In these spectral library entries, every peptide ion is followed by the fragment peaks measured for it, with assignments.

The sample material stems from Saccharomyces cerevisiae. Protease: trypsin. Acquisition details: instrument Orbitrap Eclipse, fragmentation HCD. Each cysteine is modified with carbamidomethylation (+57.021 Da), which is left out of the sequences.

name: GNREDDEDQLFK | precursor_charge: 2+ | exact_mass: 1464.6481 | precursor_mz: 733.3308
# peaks
154.316   10; 173.353   10; 181.633   38;
191.947   11; 196.699   10; 212.499   10;
214.579   11; 235.142   40; 244.089   13 "int(DQ)";
263.138   21; 276.168   15 "y2-H2O"; 294.178   81 "y2";
407.264   21 "y3"; 466.171   15 "b8 2+"; 474.678   14;
530.200   18 "b9 2+"; 535.323   27 "y4"; 538.733   30;
572.237   25 "b5"; 687.263   50 "b6"; 716.311   18;
724.814   16 "parent-NH3 2+"; 725.315   32; 737.294   14;
779.386   16 "y6"; 816.300   22 "b7"; 931.328   73 "b8";
1059.387   100 "b9"; 1061.412   15; 1076.456   55;
1144.477   30 "a10"; 1172.468   77 "b10"; 1319.527   36 "b11";
1320.525   38 "b11 M+1"; 1344.736   12
Assignment confidence: 99%

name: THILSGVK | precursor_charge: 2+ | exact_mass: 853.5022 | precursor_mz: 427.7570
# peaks
156.415   3; 161.090   4; 166.061   6;
167.092   10; 169.098   4; 173.126   3;
175.118   5; 181.633   12; 186.090   3;
195.087   21; 197.128   66; 199.180   3;
203.065   3; 211.119   6 "a2"; 215.138   52;
222.086   7; 223.154   4; 225.123   12;
239.113   55 "b2"; 251.101   4; 251.152   6;
260.196   4; 275.460   4; 280.163   7;
286.103   12; 292.165   9; 296.105   5;
303.202   4 "y3"; 304.113   18; 307.142   9;
310.175   99; 326.171   19; 329.218   7;
352.197   17 "b3"; 357.213   8 "int(LSGV)"; 367.196   6;
369.182   3; 377.179   10; 377.234   31 "y7 2+";
390.233   18 "y4"; 395.193   4; 401.192   5;
425.202   27; 439.182   5; 442.297   4;
492.208   10; 503.317   27 "y5"; 510.214   5;
512.234   64; 530.302   7; 577.274   10;
595.273   9; 600.347   4; 609.334   9 "b6";
613.281   100; 616.401   61 "y6"; 864.391   3;
1888.000   4
Assignment confidence: 99%

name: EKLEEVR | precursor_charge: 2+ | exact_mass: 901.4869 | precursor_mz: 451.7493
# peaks
156.101   1; 166.061   4; 175.119   8 "y1";
183.112   30; 185.092   4; 195.076   1;
199.107   3; 201.123   31; 204.134   3;
209.139   3; 211.107   14; 213.086   2;
220.108   4; 222.123   2; 227.102   6;
229.118   3; 237.134   9; 240.134   9 "b2-H2O";
243.097   1; 271.140   6; 274.187   7 "y2";
275.171   2; 276.167   2; 280.145   50;
285.135   1; 290.130   1; 320.140   3;
326.134   7; 333.188   29; 335.207   2;
337.658   6; 342.130   1; 353.218   3 "b3-H2O";
371.228   2 "b3"; 384.200   1; 385.255   2;
386.205   2 "y3-NH3"; 387.228   3 "y6 2+"; 391.160   2;
401.695   14; 403.229   7 "y3"; 423.187   2;
433.733   1; 442.239   3; 442.744   9 "parent-H2O 2+";
444.220   6; 462.229   22; 514.283   1;
518.256   3; 523.262   2; 528.219   1;
532.271   13 "y4"; 541.272   3; 542.260   3;
546.299   3; 559.282   100; 645.356   29 "y5";
656.292   2; 657.285   2; 665.323   13;
674.308   29; 684.291   2; 729.386   5;
773.383   1
Assignment confidence: 99%

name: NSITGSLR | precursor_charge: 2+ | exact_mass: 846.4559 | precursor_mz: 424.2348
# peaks
156.879   6; 173.127   7 "int(SI-CO)"; 174.086   13 "a2";
175.119   11 "y1"; 181.625   12; 181.642   13;
185.164   12; 186.122   8; 197.127   12 "int(IT-H2O)";
199.180   15; 201.123   11 "int(SI)"; 202.082   14 "b2";
204.133   17; 215.138   10 "int(IT)"; 216.098   7;
227.193   6; 297.156   7 "b3-H2O"; 319.160   8;
328.690   6; 373.287   7; 432.253   26 "y4";
533.302   100 "y5"; 604.347   11; 619.308   12;
620.304   22; 621.273   11; 634.308   16;
646.384   44 "y6"; 733.405   14; 743.394   12;
1600.766   8
Assignment confidence: 99%